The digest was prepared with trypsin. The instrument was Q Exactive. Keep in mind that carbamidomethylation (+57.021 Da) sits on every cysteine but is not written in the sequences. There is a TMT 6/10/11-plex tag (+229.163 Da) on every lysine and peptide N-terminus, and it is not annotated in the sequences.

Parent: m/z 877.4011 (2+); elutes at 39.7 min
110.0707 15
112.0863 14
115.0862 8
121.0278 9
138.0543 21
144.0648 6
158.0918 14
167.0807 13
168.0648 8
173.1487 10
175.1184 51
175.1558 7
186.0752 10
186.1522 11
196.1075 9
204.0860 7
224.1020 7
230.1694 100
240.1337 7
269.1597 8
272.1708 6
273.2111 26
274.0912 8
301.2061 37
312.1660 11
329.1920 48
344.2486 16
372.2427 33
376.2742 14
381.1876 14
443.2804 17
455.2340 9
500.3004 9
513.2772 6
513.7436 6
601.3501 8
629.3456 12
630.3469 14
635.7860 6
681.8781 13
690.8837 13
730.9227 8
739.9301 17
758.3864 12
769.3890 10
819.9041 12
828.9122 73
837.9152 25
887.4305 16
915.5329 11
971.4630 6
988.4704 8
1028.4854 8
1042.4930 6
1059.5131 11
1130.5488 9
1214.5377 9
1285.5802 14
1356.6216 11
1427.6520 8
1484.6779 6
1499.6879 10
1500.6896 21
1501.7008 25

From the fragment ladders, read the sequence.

With m/z 877.4011 and charge 2+, the precursor has a neutral mass of 1752.788 Da.

Beginning at a proton (1.007), read the b ions from the N-terminus:
b1 301.2061: +300.1988 = A with the terminal +229.16
b2 372.2427: +71.0366 = A
b3 443.2804: +71.0377 = A
b4 500.3004: +57.0200 = G
b5 629.3456: +129.0452 = E
b6 758.3864: +129.0408 = E
b7 887.4305: +129.0441 = E
b8 988.4704: +101.0399 = T
b9 1059.5131: +71.0427 = A
b10 1130.5488: +71.0357 = A
Taking water and the last b ion from MH+ leaves 605.24 = an unread stretch

Sequence with mass gaps: AAAGEEETAA[605.24].

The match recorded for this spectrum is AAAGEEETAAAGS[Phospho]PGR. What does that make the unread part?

605.24 = AGS[Phospho]PGR (calculated 605.232)
Calculated mass 1752.788 Da; observed 1752.788 Da.

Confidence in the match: 0.99
Labelled peaks: 175.1184 y1 +R | 329.1920 y3 +PG | 301.2061 b1 +A | 372.2427 b2 +A | 443.2804 b3 +A | 500.3004 b4 +G | 629.3456 b5 +E | 758.3864 b6 +E | 887.4305 b7 +E | 988.4704 b8 +T | 1059.5131 b9 +A | 1130.5488 b10 +A | 158.0918 y1-NH3 | 312.1660 y3-NH3 | 455.2340 y5-H3PO4 | 769.3890 y9-H3PO4 | 273.2111 a1 | 344.2486 a2 | 601.3501 a5 | 112.0863 Imm-R-NH3 | 230.1694 intact tag